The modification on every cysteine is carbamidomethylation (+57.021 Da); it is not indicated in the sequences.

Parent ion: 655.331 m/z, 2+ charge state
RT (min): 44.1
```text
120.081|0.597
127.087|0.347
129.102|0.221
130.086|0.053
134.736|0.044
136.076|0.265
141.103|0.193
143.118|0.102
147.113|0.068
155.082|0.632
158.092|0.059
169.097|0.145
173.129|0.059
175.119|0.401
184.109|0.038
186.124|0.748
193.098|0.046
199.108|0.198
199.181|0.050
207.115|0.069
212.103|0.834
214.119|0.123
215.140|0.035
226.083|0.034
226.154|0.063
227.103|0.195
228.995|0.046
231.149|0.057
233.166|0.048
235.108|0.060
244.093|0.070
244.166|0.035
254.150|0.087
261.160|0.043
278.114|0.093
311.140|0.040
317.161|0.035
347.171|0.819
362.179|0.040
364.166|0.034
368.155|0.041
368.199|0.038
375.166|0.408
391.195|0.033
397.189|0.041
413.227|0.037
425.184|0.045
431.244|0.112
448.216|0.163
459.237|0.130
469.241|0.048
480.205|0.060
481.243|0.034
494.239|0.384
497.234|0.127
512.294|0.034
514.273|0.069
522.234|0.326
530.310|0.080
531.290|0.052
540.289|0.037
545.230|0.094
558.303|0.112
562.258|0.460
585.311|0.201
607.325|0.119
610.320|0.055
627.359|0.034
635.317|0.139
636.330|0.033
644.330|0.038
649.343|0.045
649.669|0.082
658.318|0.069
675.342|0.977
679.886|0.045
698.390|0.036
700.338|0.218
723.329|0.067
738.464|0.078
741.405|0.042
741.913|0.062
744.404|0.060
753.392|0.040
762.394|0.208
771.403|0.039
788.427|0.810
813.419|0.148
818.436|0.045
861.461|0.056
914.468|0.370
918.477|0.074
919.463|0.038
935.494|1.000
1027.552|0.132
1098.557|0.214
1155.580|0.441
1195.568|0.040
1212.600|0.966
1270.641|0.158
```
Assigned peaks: 175.119 y1 +R, 391.195 y3 +SE, 448.216 y4 +G, 562.258 y5 +N, 675.342 y6 +I, 788.427 y7 +I, 935.494 y8 +F, 1098.557 y9 +Y, 1155.580 y10 +G, 1212.600 y11 +G, 155.082 b2 +PG, 212.103 b3 +G, 375.166 b4 +Y, 522.234 b5 +F, 635.317 b6 +I, 919.463 b9 +ING, 158.092 y1-NH3, 545.230 y5-NH3, 658.318 y6-NH3, 771.403 y7-NH3, 1195.568 y11-NH3, 127.087 a2, 184.109 a3, 347.171 a4, 494.239 a5, 607.325 a6, 233.166 internal-FI-CO, 261.160 internal-FI, 278.114 internal-GGY, 311.140 internal-YF, 425.184 internal-GGYF, 481.243 internal-GYFI, 120.081 imm F, 136.076 imm Y
Potential peptides: {"PGGYFIINGSER": "99%"}
Calculated monoisotopic mass: 1308.6463 Da
Share of listed intensity explained: 64%
Observed mass: 1308.647 Da
Cleavage: one end was not made by the enzyme

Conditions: The sample: organism: Metallosphaera javensis; material: whole cells; treatment: none (host monoculture). Protein cleavage by trypsin. Measured on Orbitrap Exploris 480 (HCD).